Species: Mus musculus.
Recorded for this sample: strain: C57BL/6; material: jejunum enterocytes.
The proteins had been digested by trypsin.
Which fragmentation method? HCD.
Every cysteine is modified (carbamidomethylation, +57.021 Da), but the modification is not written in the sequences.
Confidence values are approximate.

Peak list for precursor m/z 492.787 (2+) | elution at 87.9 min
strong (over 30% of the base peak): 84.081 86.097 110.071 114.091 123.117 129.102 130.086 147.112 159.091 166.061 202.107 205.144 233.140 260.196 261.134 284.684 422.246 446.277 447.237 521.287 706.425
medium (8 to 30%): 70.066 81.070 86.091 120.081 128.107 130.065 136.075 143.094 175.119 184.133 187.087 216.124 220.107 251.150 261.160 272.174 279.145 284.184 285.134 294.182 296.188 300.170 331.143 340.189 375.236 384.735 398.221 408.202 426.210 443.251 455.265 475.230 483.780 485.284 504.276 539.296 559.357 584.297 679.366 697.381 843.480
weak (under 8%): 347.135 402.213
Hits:
  [Acetyl]-VHFLWIK | 0.85
Mods: acetylation on the N-terminus
Elemental formula: C51H73N11O9
Bonds covered: 6 of 6
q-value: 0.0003
From protein: AP-1 complex subunit mu-2 (Ap1m2, Q9WVP1)
Neutral mass: 983.559 Da
Interpreted peaks:
147.112 y1
260.196 y2
446.277 y3
559.357 y4
706.425 y5
843.480 y6
422.246 y6(2+)
279.145 b2
426.210 b3
539.296 b4
129.102 y1-18
130.086 y1-17
261.134 b2-18
408.202 b3-18
521.287 b4-18
114.091 a1
251.150 a2
398.221 a3
483.780 precursor-18(2+)
261.160 FL internal
272.174 LW-28 internal
285.134 HF internal
300.170 LW internal
447.237 FLW internal
584.297 HFLW internal
84.081 immonium K-17
86.097 immonium L/I
110.071 immonium H
120.081 immonium F
159.091 immonium W